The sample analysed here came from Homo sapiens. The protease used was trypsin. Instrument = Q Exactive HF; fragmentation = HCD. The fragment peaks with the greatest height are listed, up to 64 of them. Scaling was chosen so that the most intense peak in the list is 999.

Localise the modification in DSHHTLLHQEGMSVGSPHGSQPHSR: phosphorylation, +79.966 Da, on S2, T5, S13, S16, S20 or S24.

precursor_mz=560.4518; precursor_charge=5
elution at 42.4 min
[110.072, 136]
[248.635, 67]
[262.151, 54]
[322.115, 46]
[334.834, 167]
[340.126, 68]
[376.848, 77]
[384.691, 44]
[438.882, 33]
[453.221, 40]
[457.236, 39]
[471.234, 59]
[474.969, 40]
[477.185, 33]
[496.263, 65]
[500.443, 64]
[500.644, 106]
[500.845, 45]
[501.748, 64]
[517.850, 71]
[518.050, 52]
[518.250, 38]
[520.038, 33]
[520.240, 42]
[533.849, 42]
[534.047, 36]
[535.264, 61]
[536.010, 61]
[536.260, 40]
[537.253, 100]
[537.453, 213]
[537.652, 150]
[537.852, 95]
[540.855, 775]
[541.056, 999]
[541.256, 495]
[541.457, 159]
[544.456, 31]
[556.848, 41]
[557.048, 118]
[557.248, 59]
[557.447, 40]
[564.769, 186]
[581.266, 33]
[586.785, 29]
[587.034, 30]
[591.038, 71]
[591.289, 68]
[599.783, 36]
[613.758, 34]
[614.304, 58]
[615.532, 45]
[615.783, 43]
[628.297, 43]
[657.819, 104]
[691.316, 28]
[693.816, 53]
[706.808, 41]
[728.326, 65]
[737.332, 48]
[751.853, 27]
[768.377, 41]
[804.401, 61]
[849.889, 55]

On the basis of y11++ at 613.758 and b13++ at 737.332, the site that fits is S16, not S13. Ion evidence (y9+++ at 334.834, y7++ at 384.691 and y9++ at 501.748) fits S16, not S20. Putting the modification on S16 matches y4++ at 248.635, y9+++ at 334.834 and y4 at 496.263; putting it on S24 does not. S16 bears the modification, and the peptide is DSHHTLLHQEGMSVGS(ph)PHGSQPHSR.

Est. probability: 0.99
Ion assignments: 110.07 = Imm-H; 248.64 = y4++; 262.15 = y2; 322.12 = b3-H2O; 334.83 = y9+++; 340.13 = b3; 384.69 = y7++; 453.22 = y8++; 471.23 = b8++; 477.19 = b4; 496.26 = y4; 501.75 = y9++; 520.04 = y23^5; 520.24 = y23^5 isotope; 535.26 = b9++; 536.26 = y10-H3PO4++; 540.86 = precursor-H3PO4^5; 541.06 = precursor-H3PO4^5 isotope; 541.26 = precursor-H3PO4^5 2nd isotope; 541.46 = precursor-H3PO4^5 3rd isotope; 556.85 = precursor-H2O^5; 557.05 = precursor-NH3^5; 557.25 = precursor-NH3^5 isotope; 557.45 = precursor-NH3^5 2nd isotope; 564.77 = y11-H3PO4++; 599.78 = b10++; 613.76 = y11++; 614.30 = y12-H3PO4++; 628.30 = b11++; 657.82 = y13-H3PO4++; 691.32 = b6; 693.82 = b12++; 706.81 = y13++; 728.33 = b13-H2O++; 737.33 = b13++; 751.85 = y15-H3PO4++; 768.38 = y7; 804.40 = b7; 849.89 = b16-H3PO4++